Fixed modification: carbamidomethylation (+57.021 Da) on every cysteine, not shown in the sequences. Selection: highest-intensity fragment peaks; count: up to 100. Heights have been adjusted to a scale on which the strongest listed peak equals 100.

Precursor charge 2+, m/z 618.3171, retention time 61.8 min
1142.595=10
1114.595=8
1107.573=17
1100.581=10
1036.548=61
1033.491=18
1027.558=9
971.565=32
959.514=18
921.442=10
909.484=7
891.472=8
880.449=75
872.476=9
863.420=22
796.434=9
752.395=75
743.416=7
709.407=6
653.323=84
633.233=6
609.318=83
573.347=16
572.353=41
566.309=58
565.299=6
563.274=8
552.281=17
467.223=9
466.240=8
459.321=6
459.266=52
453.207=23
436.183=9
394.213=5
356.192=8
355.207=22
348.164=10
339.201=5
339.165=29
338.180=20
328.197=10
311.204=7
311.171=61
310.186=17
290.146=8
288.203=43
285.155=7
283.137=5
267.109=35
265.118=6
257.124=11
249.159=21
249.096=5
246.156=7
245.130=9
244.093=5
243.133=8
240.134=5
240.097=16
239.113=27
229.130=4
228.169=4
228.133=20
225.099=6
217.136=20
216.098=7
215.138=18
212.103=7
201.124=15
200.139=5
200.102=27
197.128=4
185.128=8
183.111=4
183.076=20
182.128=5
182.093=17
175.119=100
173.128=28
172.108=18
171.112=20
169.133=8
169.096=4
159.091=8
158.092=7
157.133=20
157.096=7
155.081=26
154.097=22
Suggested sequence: QAGVQVTVYDR, probability 90%
Modifications: none
Monoisotopic mass: 1234.6306 Da
Precursor error: -8.9 ppm
Cleavages seen: 10 of 10
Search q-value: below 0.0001
Organism: Ruegeria pomeroyi
Observed mass: 1234.620 Da
Stretches of unproven order: none
Marked peaks: 157.096 int. GV, 158.092 y1-NH3, 172.108 a2, 173.128 int. VT-CO, 175.119 y1, 182.093 b2-H2O, 183.076 b2-NH3, 183.111 int. VT-H2O, 200.102 b2, 200.139 int. VQ-CO, 201.124 int. VT, 228.133 int. VQ, 229.130 a3, 239.113 b3-H2O, 240.097 b3-NH3, 257.124 b3, 285.155 int. GVQ, 290.146 y2, 328.197 a4, 338.180 b4-H2O, 339.165 b4-NH3, 356.192 b4, 436.183 y3-NH3, 453.207 y3, 466.240 b5-H2O, 467.223 b5-NH3, 552.281 y4, 609.318 precursor-H2O 2+, 653.323 y5, 752.395 y6, 863.420 y7-NH3, 880.449 y7, 1036.548 y9, 1107.573 y10
Likely co-fragmented peptide: AAFIRPSPSQSHLGGVAR [z=3] - 246.156 y2, 459.266 y5, 572.353 y6, 709.407 y7, 743.416 b7, 1142.595 b11

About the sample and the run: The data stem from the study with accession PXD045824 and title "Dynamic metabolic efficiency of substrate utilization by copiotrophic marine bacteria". Species in the dataset: Alteromonas macleodii and Ruegeria pomeroyi DSS-3. Conditions of this sample: strain: DSS-3; material: cells; medium: acetate. Protease for the digest: trypsin. Recorded on Orbitrap Fusion.